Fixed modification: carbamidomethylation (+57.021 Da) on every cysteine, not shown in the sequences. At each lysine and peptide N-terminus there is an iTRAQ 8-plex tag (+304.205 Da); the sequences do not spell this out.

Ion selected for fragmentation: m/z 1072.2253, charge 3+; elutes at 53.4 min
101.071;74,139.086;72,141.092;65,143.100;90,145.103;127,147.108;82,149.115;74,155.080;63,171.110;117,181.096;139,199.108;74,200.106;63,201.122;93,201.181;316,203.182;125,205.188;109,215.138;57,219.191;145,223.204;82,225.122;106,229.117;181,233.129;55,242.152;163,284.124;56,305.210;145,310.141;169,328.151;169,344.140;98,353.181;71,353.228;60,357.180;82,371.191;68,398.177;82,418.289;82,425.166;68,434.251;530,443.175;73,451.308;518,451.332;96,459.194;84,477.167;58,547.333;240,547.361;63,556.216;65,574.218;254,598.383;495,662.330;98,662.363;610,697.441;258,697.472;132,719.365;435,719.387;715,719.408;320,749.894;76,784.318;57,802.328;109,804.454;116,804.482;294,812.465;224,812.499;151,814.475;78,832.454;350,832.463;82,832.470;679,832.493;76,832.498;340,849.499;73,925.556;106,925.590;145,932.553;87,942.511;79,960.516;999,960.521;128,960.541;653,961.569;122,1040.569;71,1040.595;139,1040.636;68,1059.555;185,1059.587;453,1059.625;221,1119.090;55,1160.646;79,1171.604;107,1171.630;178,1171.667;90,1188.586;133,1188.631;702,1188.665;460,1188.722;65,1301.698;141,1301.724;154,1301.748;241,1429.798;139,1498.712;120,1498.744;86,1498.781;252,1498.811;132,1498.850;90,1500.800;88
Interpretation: ELDGIQVELQATDPTEMDLDVFK
Certainty: firm
Molecular formula: C127[13C]14H228N32[15N]2O48S
Matched intensity: 38%
Cleavages seen: 16 of 22
Residues whose order the peaks leave open: T12-D13, P14-E16, L19-V21, F22-K23
Ion assignments: 719.387 b4+, 1188.631 b8+, 832.470 b5+, 662.363 b3+, 434.251 b1+, 598.383 y2+, 1059.587 b7+, 574.218 int(PTEMD), 1498.781 y10+, 547.333 b2+, 1171.630 y7+, 328.151 int(PTE), 1301.724 b9+, 305.210 whole tag, 1040.595 y6+, 1429.798 b10+, 960.521 b6+, 1171.604 b8-NH3+, 925.556 y5+, 1500.800 b11+, 1160.646 a8+, 942.511 b6-H2O+, 814.475 b5-H2O+, 749.894 y10++, 101.071 immonium Q, 443.175 int(DPTE), 353.181 int(ELQ-H2O), 371.191 int(ELQ), 1119.090 y17-H2O++

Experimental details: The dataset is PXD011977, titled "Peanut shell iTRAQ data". The sample originates from Arachis hypogaea. Sample conditions: run type: fraction series; material: shell; extract: high-pH reversed-phase peptide fraction; itraq channels: mixed treatment conditions. The peptides result from digestion with trypsin. MS/MS acquired on TripleTOF 5600.